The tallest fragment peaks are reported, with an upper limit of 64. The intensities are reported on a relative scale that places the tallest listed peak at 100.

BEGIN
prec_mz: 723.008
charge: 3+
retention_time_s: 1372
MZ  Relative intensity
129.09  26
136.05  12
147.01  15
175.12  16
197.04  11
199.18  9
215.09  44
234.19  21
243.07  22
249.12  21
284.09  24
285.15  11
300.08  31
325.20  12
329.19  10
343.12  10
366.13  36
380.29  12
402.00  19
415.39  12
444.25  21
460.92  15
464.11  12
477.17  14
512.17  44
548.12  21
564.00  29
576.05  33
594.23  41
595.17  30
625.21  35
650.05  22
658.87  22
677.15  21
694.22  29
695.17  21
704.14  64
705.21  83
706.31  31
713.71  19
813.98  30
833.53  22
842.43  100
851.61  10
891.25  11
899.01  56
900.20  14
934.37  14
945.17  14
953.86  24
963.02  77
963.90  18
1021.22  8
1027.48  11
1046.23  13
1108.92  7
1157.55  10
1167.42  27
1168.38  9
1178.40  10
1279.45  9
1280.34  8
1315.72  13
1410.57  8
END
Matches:
* LEGALGTDMTEDEEKKGSEK [almost certain, 99%]
Mods: none
Theoretical neutral mass: 2165.9998 Da
Explained intensity: 33%
Cleavages seen: 11 of 19
Identified fragments: 129.09 y1-18, 147.01 y1, 215.09 a2, 243.07 b2, 300.08 b3, 548.12 y5, 813.98 y14^2, 833.53 y15-18^2, 842.43 y15^2, 899.01 y16^2, 934.37 y8 or y17^2, 963.02 y18^2, 1027.48 y19^2, 1178.40 y10, 1279.45 y11, 1280.34 y11 M+1, 1410.57 y12

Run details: Biological source: Xenopus laevis. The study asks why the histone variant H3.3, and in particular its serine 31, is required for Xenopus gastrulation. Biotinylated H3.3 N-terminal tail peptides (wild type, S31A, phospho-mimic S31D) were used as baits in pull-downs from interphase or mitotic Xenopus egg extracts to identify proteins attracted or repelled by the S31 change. Sample details: material: egg extract; extract: biotinylated H3.3 N-terminal tail peptide pull-down, streptavidin beads. The protease here was trypsin. Measured on Orbitrap Fusion (HCD). Fragment tolerance: 0.5 m/z.